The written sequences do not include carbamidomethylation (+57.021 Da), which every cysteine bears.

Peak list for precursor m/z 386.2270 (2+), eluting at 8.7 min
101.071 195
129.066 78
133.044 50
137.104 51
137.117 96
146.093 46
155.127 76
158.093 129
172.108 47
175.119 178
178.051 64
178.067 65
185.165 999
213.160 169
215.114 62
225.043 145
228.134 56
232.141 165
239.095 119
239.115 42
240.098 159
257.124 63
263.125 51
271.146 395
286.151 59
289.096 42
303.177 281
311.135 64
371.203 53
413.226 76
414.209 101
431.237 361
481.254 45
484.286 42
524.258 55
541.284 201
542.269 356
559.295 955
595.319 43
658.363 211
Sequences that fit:
  LVQQAGR: 0.99
Modified residues: none | Intensity explained: 70% | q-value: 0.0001 | Protein: Myb-binding protein 1A (MYBBP1A, Q9BQG0) | Protein positions: 907-913 | Taxon: Homo sapiens | Observed mass: 770.439 Da
Interpreted peaks: 101.071: immonium Q, 129.066: int AG, 158.093: y1-NH3+, 175.119: y1+, 185.165: a2+, 213.160: b2+, 215.114: y2-NH3+, 228.134: int VQ, 232.141: y2+, 257.124: int QQ, 286.151: y3-NH3+, 303.177: y3+, 413.226: y4-H2O+, 414.209: y4-NH3+, 431.237: y4+, 542.269: y5-NH3+, 559.295: y5+, 658.363: y6+

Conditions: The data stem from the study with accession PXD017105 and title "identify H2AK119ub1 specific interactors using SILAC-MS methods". Sample source (organism): Homo sapiens. Sample conditions: strain: HEK293T; material: nuclear extract pull-down; extract: mononucleosome pull-down, in-gel digest; bait: H2AK119ub1 mononucleosome and unmodified H2A mononucleosome mixed. Proteins were cut into peptides with trypsin. Instrument: Q Exactive; fragmentation: HCD.